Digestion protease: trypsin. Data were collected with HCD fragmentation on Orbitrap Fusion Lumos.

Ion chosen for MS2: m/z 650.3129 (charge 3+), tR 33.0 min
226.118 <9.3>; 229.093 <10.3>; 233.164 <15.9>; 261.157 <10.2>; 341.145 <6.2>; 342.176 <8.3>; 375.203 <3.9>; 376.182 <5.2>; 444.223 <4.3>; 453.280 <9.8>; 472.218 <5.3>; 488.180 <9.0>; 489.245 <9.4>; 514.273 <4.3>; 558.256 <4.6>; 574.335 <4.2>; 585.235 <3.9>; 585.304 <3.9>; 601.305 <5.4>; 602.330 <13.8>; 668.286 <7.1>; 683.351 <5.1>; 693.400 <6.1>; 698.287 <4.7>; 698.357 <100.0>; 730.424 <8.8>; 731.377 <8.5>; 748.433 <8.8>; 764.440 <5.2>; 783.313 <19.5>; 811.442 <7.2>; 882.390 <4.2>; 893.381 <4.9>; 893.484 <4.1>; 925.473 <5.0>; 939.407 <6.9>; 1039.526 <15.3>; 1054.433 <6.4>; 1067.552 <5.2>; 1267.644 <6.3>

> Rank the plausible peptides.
{"PQDM[+15.9949]PPPGGYEAVQYKR": "99%"}

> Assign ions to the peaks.
ion	m/z
b2	226.12
b3	341.15
PPGGY internal	472.22
b4	488.18
b5	585.24
y5	693.40
y13++	731.38
y6	764.44
b9	893.38
y7	893.48
y8-NH3	1039.53
y11	1267.64
Looks chimeric with: KPQVPPTFDGVDYEDNK, charge 3, m/z 650.31; its peaks: y2 261.16, y3 376.18, b4 453.28, y5 668.29, b7 748.43, y6 783.31, y8 939.41, y9 1054.43, b10 1067.55